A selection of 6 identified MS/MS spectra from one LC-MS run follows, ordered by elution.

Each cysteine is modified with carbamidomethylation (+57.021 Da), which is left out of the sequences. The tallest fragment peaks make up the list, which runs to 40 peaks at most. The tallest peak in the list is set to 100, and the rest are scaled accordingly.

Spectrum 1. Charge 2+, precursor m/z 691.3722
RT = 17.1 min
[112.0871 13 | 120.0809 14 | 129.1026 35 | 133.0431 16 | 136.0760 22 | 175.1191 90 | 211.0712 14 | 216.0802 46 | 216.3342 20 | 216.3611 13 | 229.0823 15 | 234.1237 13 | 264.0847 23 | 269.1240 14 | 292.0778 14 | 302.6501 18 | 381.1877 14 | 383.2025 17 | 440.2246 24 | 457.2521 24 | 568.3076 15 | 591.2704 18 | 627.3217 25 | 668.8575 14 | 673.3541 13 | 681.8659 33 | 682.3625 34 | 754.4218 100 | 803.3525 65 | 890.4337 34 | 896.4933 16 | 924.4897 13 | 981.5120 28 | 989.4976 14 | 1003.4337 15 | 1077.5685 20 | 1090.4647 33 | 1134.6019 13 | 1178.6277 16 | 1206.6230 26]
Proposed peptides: {"AGTGPSRPSIGPQR as its M+1 isotope": 0.85}
Monoisotopic mass: 1379.7270 Da
Matched intensity: 48%
Precursor neutral mass: 1380.730 Da (M+1 peak)
Ion assignments: y7 = 754.42, y1 = 175.12, prec-NH3^2 = 682.36, prec-H2O^2 = 681.87, b11 = 981.51, b13 = 1206.62, b7 = 627.32, y4-NH3 = 440.22, y4 = 457.25, y3-NH3 = 383.20, a13 = 1178.63, a10 = 896.49, b4-H2O = 269.12, y11-NH3 = 1134.60, imm(R-NH3) = 112.09, b10 = 924.49

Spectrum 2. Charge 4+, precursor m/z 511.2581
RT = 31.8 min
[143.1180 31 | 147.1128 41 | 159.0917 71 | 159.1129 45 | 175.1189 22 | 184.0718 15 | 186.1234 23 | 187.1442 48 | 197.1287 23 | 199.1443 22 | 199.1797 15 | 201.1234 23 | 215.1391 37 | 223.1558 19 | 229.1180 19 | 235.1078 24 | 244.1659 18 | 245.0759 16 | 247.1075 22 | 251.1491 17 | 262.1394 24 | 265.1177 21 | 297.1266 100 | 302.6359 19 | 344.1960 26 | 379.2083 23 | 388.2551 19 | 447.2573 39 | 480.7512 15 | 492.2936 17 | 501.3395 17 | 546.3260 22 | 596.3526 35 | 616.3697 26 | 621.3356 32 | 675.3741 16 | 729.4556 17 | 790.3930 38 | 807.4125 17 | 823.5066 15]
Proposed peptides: {"AGIHIEWEGSGLDEVGKDK as its M+2 isotope": 0.99}
Monoisotopic mass: 2038.9960 Da
Matched intensity: 33%
Precursor neutral mass: 2041.003 Da (M+2 peak)
Ion assignments: imm(W) = 159.09, y1 = 147.11, y4 = 447.26, y7 = 790.39, b6 = 621.34, y2 = 262.14, b4 = 379.21, y5 = 546.33, b7 = 807.41, b5 = 492.29, y6 = 675.37, y9^2 = 480.75

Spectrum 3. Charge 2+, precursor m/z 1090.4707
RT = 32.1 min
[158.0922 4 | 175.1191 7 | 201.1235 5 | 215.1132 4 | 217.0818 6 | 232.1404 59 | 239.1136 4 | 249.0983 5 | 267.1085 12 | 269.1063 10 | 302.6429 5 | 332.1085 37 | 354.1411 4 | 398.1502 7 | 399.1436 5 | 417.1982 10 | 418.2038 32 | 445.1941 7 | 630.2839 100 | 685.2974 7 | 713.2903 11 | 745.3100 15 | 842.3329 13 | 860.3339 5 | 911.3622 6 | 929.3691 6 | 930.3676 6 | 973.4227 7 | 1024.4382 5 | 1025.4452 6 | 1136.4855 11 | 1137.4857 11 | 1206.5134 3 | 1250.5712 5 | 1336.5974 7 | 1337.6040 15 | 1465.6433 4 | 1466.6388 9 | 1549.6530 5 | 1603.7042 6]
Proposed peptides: {"TDDIMHESIYIDDPDADGR as its M+2 isotope": 0.99}
Monoisotopic mass: 2176.9219 Da
Matched intensity: 94%
Precursor neutral mass: 2178.927 Da (M+2 peak)
Ion assignments: y6 = 630.28, y2 = 232.14, b3 = 332.11, y4 = 418.20, y12 iso1 = 1337.60, y7 = 745.31, b7 = 842.33, int. HE = 267.11, y10 iso1 = 1137.49, y10 = 1136.49, b6 = 713.29, a4 = 417.20, int. MH = 269.11, y13 iso1 = 1466.64, b4 = 445.19, a6 = 685.30, y12 = 1336.60, y1 = 175.12, int. MHE = 398.15, y9 = 973.42, b2 = 217.08, b8-H2O = 911.36, b8 iso1 = 930.37, b8 = 929.37, b9-H2O iso1 = 1025.45, b9-H2O = 1024.44, y8 = 860.33, int. SI = 201.12, int. HE-H2O = 249.10, y13 = 1465.64, y1-NH3 = 158.09, y2-NH3 = 215.11, int. HES = 354.14, int. HE-CO = 239.11

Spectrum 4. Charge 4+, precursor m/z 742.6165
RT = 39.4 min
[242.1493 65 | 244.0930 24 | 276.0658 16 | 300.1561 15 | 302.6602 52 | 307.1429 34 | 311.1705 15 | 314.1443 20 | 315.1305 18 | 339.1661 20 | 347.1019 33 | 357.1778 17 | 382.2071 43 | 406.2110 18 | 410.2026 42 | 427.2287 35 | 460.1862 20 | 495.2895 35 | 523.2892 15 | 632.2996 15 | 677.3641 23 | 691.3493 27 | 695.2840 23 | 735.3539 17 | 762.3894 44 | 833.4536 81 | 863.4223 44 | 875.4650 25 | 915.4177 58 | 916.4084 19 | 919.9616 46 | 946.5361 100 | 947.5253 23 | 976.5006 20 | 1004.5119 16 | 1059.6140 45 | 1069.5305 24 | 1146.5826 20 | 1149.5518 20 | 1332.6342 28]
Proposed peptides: {"VAAANELCDALIAQGHGEAAEIASWKDR as its M+1 isotope": 0.98}
Monoisotopic mass: 2965.4352 Da
Matched intensity: 55%
Precursor neutral mass: 2966.437 Da (M+1 peak)
Ion assignments: b3 = 242.15, y4^2 = 302.66, y17^2 = 919.96, y6 = 762.39, y16^2 = 863.42, b5-NH3 = 410.20, b5 = 427.23, int. CDA = 347.10, y12 = 1332.63, y5 = 691.35, y7 = 875.47, y20^2 = 1069.53, int. NE = 244.09, y21^2 = 1149.55, y18^2 = 976.50, int. LCDA = 460.19, y10 = 1146.58, int. NEL-H2O = 339.17, int. ANE = 315.13, y13^2 = 735.35, int. NEL = 357.18, int. CD = 276.07, y8 = 1004.51, int. DAL = 300.16

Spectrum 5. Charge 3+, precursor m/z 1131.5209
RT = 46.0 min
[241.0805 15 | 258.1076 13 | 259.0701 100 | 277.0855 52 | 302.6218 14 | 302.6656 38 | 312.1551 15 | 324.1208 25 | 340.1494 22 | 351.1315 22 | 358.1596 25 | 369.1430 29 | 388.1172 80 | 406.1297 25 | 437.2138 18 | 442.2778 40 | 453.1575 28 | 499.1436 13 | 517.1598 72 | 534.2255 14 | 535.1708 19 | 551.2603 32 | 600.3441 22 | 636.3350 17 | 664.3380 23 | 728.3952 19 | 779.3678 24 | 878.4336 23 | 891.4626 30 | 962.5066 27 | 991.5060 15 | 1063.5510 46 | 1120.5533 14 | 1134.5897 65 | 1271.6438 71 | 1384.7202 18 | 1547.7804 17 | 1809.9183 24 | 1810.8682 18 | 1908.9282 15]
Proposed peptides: {"EM[+15.9949]EEVESNYQEVVFDYLHATAYQGTPLGR as its M+1 isotope": 0.95}
Monoisotopic mass: 3390.5351 Da
Matched intensity: 68%
Precursor neutral mass: 3391.541 Da (M+1 peak)
Ion assignments: b2-H2O = 259.07, b3-H2O = 388.12, b4-H2O = 517.16, y12 = 1271.64, y11 = 1134.59, b2 = 277.09, y10 = 1063.55, y4 = 442.28, y8 = 891.46, y9 = 962.51, int. EEV = 358.16, b3 = 406.13, y16 = 1809.92, y6 = 600.34, int. EEV-H2O = 340.15, b4 = 535.17, y7 = 728.40, y13 = 1384.72, y14 = 1547.78, y12^2 = 636.34, y17 = 1908.93, int. QE = 258.11

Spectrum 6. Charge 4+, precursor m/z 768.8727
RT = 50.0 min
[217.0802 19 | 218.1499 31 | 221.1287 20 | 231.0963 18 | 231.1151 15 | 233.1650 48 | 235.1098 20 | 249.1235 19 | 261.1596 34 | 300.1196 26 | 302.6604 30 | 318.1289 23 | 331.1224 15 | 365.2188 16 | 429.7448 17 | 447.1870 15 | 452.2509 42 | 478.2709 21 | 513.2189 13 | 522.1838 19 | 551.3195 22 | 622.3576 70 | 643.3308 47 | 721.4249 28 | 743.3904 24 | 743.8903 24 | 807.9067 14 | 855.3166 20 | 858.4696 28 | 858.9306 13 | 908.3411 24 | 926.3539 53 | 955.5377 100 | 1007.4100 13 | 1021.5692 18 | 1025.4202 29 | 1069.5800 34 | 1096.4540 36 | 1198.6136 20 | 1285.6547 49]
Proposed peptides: {"FSDGDFEGAVALFTESISENPHVAVSFAK as its M+1 isotope": 0.99}
Monoisotopic mass: 3070.4560 Da
Matched intensity: 90%
Precursor neutral mass: 3071.462 Da (M+1 peak)
Ion assignments: y9 = 955.54, y6 = 622.36, b9 = 926.35, y12 = 1285.65, int. LF-CO = 233.17, y12^2 = 643.33, y4 = 452.25, b11 = 1096.45, int. LF = 261.16, y10 = 1069.58, y2 = 218.15, b10 = 1025.42, y7 = 721.42, int. TES-H2O = 300.12, b9-H2O = 908.34, y14^2 = 743.39, y14^2 iso1 = 743.89, int. TES = 318.13, y5 = 551.32, y9^2 = 478.27, b8 = 855.32, b2 = 235.11, y11 = 1198.61, int. FT-CO = 221.13, int. ES = 217.08, int. FT = 249.12, b5 = 522.18, int. TE = 231.10, y8^2 = 429.74, y3 = 365.22, int. SEN = 331.12, int. FT-H2O = 231.12, y15^2 = 807.91, b10-H2O = 1007.41

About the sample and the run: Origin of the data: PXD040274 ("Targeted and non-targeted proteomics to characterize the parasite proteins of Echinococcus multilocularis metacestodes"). Organism of origin: Echinococcus multilocularis. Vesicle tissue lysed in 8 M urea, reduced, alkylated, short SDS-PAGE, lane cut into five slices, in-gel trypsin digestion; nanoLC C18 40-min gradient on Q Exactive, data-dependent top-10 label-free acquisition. The sample: material: metacestode vesicle tissue; method: nanoLC C18, Q Exactive, data-dependent label-free. Protease used: trypsin. Fragmented using HCD.